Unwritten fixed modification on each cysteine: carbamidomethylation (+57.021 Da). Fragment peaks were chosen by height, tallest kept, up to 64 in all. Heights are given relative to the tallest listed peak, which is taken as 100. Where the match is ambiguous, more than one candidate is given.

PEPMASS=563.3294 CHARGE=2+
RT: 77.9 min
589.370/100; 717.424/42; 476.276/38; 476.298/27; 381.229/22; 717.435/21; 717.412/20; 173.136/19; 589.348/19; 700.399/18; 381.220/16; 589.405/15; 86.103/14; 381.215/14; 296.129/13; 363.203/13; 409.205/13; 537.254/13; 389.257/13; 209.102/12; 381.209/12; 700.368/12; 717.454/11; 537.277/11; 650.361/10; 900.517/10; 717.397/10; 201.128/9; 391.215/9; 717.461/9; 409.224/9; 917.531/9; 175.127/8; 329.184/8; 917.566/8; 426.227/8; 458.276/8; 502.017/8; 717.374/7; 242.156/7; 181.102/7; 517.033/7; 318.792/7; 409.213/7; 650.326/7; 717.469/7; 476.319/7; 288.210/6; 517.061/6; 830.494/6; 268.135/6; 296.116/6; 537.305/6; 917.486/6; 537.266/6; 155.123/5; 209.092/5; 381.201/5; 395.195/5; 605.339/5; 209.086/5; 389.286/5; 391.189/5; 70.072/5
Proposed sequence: (-17.03)-QPSLQLSTLR, 99%
Formula: C49H84N14O16 | Matched intensity: 43% | Backbone bonds with an ion: 7 of 9 | Observed mass: 1124.644 Da
Assigned peaks:
| m/z | ion |
|---|---|
| 181.10 | a2 |
| 209.09 | b2 |
| 268.14 | a3 |
| 288.21 | y2 |
| 296.13 | b3 |
| 329.18 | int SLQ |
| 381.22 | a4 |
| 389.26 | y3 |
| 391.19 | b4-H2O |
| 409.21 | b4 |
| 458.28 | y4-H2O |
| 476.28 | y4 |
| 537.27 | b5 |
| 589.37 | y5 |
| 650.36 | b6 |
| 700.40 | y6-NH3 |
| 717.42 | y6 |
| 830.49 | y7 |
| 900.52 | y8-NH3 |
| 917.53 | y8 |

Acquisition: The sample was obtained from Amphibalanus amphitrite. Recorded for this sample: material: adhesive (gummy glue). Digestion was done with trypsin. The mass spectrometer was TripleTOF 5600.